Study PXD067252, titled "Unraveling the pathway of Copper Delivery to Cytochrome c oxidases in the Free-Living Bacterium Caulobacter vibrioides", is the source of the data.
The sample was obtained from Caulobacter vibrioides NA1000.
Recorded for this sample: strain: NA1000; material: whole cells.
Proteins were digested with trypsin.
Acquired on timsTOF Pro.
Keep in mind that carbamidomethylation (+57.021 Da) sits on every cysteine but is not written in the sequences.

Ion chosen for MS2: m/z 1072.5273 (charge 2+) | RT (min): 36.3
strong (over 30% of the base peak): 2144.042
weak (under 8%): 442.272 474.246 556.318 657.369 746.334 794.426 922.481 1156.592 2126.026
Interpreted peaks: 442.272 (y4) | 556.318 (y5 +N) | 657.369 (y6 +T) | 794.426 (y7 +H) | 922.481 (y8 +Q) | 1156.592 (y10 +SF) | 746.334 (b6) | 2144.042 (p)
ID: ICTELEELSFQHTNPVAR
Assignment confidence: highly likely, 90%
Modifications: only the fixed ones; Elemental formula: C92H146N26O31S; Monoisotopic mass: 2143.0368 Da; Precursor mass error: +1.5 ppm; Matched intensity: 95%; Bonds covered: 7 of 17; Protein: GTP pyrophosphokinase rsh (spoT, A0A0H3C9W6); Protein positions: 198-215; Order not shown by the fragments: I1-E6, E7-L8, S9-F10, P15-R18